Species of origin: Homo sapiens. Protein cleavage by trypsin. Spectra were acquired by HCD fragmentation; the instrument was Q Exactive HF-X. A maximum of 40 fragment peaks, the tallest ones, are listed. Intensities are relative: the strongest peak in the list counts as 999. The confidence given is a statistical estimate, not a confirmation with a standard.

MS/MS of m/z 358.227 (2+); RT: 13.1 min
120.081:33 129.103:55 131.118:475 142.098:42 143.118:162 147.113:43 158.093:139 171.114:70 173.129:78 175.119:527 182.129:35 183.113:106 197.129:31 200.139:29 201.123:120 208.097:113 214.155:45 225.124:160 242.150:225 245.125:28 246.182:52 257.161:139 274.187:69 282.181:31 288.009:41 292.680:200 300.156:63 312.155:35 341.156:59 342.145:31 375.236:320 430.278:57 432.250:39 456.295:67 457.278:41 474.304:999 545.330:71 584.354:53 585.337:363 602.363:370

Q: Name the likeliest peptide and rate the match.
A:
1. LGLGSLR: 0.95

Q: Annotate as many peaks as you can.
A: y1 175.119, y3 375.236, y6 602.363, b2 171.114, y1-NH3 158.093, y6-H2O 584.354, y6-NH3 585.337, y6-H2O^2+ 292.680, a2 143.118, internal SL-CO 173.129, internal SL-H2O 183.113, internal SL 201.123

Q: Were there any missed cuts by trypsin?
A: Zero.